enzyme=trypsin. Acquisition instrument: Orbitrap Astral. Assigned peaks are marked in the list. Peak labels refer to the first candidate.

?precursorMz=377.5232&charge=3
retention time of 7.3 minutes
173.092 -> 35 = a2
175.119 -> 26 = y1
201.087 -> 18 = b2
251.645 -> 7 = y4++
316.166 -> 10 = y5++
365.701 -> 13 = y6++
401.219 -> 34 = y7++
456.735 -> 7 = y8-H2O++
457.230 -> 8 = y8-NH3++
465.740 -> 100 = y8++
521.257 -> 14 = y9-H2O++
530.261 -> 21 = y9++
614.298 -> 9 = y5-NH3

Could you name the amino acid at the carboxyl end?
Arginine, R.

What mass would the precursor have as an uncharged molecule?
M = (m/z − 1.00728) × 3 = 1129.548 Da.

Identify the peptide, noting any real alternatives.
AEEAVENGRR (prob. 99%)

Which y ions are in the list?
y1, y4, y5, y6, y7, y8 and y9.

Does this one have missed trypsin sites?
It contains 1, located after R9.